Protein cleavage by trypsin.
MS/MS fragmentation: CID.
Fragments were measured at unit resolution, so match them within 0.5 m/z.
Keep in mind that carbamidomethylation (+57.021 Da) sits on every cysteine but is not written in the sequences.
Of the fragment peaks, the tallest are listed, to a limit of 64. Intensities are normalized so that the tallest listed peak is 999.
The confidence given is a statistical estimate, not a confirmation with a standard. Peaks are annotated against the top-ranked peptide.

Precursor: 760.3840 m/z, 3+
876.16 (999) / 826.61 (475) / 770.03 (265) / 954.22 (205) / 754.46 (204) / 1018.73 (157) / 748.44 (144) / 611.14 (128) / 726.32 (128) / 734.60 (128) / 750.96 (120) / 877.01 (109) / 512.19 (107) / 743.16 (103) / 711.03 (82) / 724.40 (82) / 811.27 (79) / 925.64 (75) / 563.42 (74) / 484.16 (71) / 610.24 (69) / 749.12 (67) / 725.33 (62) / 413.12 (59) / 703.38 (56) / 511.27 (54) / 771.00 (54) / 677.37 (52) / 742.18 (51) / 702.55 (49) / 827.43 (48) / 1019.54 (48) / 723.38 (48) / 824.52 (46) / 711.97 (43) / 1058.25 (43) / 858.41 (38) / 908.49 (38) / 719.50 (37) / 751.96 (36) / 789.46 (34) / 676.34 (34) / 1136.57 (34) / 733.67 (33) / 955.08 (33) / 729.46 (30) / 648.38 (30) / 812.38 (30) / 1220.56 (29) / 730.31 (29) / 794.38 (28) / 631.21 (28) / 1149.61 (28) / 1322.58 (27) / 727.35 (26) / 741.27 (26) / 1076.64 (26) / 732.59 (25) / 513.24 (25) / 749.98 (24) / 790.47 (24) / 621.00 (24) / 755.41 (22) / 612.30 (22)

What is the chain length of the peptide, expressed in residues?
Residues: 21.

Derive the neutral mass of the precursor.
From (m/z − 1.00728) × 3 we get 2278.130 Da.

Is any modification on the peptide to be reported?
None to report.

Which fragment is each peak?
- y6+, 648.38
- y10++, 563.42
- y11++ +D, 621.00
- y12++ +L, 677.37
- y13++ +N, 734.60
- y14++ +A, 770.03
- y15++ +I, 826.61
- y16++ +V, 876.16
- y17++ +V, 925.64
- y18++ +G, 954.22
- y19++ +E, 1018.73
- b7+, 741.27
- b4-NH3+, 413.12
- b5-NH3+, 512.19
- b6-H2O+, 610.24
- b6-NH3+, 611.14
- b7-H2O+, 723.38
- b7-NH3+, 724.40
- b9-H2O+, 908.49
- b11-H2O+, 1136.57
- parent-H2O+++, 754.46
- b5-NH3+ isotope, 513.24
- b6-NH3+ isotope, 612.30

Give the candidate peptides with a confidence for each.
  QDEGVVIANLDADKYTSLAEK	very strong, 99%

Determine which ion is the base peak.
mz=876.16; ion=y16++; description=the last 16 residues (VIANLDADKYTSLAEK), charge 2+

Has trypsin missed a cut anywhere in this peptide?
missed=1; after K14.

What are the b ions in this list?
b7.

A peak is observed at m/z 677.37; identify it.
m/z 677.37 represents y12++, namely the last 12 residues (LDADKYTSLAEK), charge 2+.